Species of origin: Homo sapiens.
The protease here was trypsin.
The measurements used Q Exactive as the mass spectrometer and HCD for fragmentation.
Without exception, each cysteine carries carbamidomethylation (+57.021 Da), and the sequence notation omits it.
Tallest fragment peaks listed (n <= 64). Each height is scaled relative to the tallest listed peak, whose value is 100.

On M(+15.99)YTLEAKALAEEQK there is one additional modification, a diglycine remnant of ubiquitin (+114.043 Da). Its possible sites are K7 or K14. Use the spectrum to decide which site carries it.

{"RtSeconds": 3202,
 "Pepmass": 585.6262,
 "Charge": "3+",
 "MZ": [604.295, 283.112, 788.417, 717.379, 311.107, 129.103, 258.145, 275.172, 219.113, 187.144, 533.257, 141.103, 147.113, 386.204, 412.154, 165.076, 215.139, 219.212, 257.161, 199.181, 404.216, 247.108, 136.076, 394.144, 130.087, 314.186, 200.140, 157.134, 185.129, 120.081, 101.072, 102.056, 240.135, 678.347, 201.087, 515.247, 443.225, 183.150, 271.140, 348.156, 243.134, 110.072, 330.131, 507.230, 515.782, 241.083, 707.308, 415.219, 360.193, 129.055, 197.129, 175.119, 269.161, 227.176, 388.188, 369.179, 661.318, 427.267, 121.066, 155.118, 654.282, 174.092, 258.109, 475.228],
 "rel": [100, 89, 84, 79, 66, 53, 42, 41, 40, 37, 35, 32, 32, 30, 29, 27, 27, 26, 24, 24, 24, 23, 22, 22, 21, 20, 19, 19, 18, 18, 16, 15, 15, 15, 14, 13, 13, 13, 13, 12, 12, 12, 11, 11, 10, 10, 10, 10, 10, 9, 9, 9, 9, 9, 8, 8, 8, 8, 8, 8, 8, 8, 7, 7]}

Modified at K7: M(+15.99)YTLEAK(+114.04)ALAEEQK. There is a fit between y5 at 604.295, y6 at 717.379 and y7 at 788.417 and K7, and none between y5 at 604.295, y6 at 717.379 and y7 at 788.417 and K14.

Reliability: confident, 99%
Assignments:
- imm. Q, 101.072
- imm. E, 102.056
- y1-H2O, 129.103
- y1-NH3, 130.087
- imm. Y, 136.076
- y1, 147.113
- internal-AL-CO, 157.134
- internal-AL, 185.129
- internal-TL-CO, 187.144
- internal-TL-H2O, 197.129
- internal-EA, 201.087
- internal-TL, 215.139
- internal-LE, 243.134
- b2-CH4SO, 247.108
- y2-H2O, 257.161
- internal-EQ, 258.109
- y2-NH3, 258.145
- y2, 275.172
- a2, 283.112
- b2, 311.107
- internal-AK(+114.04), 314.186
- internal-AEE, 330.131
- b3-CH4SO, 348.156
- y3-H2O, 386.204
- b3-H2O, 394.144
- y3, 404.216
- b3, 412.154
- internal-TLEA, 415.219
- internal-K(+114.04)AL, 427.267
- internal-EAK(+114.04), 443.225
- b7-H2O++, 475.228
- b4-H2O, 507.230
- y4-H2O, 515.247
- y8++, 515.782
- y4, 533.257
- y5, 604.295
- b5, 654.282
- b6-CH4SO, 661.318
- b6-H2O, 707.308
- y6, 717.379
- y7, 788.417